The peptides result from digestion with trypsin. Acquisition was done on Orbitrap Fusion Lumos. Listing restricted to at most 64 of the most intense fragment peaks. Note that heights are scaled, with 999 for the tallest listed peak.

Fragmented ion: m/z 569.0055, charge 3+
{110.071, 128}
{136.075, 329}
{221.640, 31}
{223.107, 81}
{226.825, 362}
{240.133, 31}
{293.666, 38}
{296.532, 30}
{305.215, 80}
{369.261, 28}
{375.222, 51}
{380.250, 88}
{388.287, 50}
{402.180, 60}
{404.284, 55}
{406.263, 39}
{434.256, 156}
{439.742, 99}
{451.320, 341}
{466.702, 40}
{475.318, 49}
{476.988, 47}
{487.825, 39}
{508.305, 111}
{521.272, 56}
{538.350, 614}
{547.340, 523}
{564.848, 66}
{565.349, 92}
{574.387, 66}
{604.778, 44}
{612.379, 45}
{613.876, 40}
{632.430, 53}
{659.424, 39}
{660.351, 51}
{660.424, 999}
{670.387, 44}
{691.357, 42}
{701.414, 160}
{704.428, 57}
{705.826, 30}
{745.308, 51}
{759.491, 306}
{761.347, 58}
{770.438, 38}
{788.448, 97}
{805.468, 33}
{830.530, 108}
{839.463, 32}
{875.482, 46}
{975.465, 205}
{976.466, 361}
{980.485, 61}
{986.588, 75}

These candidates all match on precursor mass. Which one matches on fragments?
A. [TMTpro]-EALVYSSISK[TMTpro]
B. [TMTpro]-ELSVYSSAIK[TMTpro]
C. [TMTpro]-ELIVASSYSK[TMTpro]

Select C ([TMTpro]-ELIVASSYSK[TMTpro]). Ion types: b and y; matched: 3 for A, 3 for B and 10 for C.

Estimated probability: 0.99
Assigned peaks:
ion	m/z
immonium Y	136.075
whole tag	305.215
a1	406.263
b1	434.256
y1	451.320
y2	538.350
b2	547.340
a3	632.430
b3	660.424
y3	701.414
b4	759.491
y4-H2O	770.438
y4	788.448
b5	830.530
y5	875.482
b7-H2O	986.588